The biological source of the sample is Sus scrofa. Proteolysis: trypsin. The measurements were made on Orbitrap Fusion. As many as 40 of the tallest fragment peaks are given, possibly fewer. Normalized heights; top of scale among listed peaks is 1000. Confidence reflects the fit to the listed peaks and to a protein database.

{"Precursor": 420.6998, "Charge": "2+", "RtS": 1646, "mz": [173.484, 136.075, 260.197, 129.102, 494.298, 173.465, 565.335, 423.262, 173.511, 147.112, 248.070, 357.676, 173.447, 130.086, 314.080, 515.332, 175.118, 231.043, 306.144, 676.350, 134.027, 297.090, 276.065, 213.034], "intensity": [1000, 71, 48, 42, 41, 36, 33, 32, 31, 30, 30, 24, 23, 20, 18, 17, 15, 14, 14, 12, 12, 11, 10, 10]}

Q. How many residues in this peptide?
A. Peptide length = 7 residues.

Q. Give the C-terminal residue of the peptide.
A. Lysine, written K.

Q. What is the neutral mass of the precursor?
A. Using (m/z − 1.00728) × 2, the mass is 839.385 Da.

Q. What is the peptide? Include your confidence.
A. NC[Carboxymethyl]AAYLK (prob. 0.99)

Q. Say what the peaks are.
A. 147.112 -> y1 | 260.197 -> y2 | 423.262 -> y3 | 494.298 -> y4 | 565.335 -> y5 | 276.065 -> b2 | 129.102 -> y1-H2O | 130.086 -> y1-NH3 | 248.070 -> a2 | 136.075 -> Y immonium

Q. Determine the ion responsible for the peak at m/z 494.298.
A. Assignment for m/z 494.298: y4, i.e. the last 4 residues (AYLK), charge 1+.

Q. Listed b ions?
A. b2.

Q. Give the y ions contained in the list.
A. y1, y2, y3, y4 and y5.